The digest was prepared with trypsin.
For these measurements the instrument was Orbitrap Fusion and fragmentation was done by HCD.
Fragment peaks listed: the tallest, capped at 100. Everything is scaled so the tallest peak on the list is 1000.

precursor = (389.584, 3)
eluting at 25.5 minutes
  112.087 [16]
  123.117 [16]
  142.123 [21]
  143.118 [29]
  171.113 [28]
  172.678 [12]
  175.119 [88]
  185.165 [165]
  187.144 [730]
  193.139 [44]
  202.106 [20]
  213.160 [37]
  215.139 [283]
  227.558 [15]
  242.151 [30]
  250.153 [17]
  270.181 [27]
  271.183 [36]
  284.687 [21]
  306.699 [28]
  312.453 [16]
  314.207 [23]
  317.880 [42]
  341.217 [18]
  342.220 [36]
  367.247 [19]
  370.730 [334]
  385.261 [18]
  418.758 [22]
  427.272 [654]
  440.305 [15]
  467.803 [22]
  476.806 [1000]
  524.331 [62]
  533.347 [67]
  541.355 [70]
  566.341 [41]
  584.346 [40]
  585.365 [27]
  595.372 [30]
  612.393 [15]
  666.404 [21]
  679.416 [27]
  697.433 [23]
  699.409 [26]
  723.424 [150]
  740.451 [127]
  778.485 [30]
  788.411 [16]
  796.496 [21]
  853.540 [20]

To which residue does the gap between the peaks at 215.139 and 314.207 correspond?
It works out to 99.068, which fits valine (V) (residue mass 99.068).

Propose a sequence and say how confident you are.
- TLVIGAAPLRR, 0.99

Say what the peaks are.
y9++: 476.806
a2: 187.144
y8++: 427.272
y7++: 370.730
b2: 215.139
internal LV-CO: 185.165
y7-NH3: 723.424
y7: 740.451
y1: 175.119
y4: 541.355
y10++: 533.347
y4-NH3: 524.331
internal LV: 213.160
y4++: 271.183
y6++: 342.220
internal IGA: 242.151
y5-NH3: 595.372
internal IG-CO: 143.118
internal IG: 171.113
y5++: 306.699
internal VIG: 270.181
b3: 314.207
y8-NH3++: 418.758
y6-NH3: 666.404
y8: 853.540
internal PLR: 367.247
internal VIGA: 341.217
imm R-NH3: 112.087
y5: 612.393

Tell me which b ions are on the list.
b2 and b3.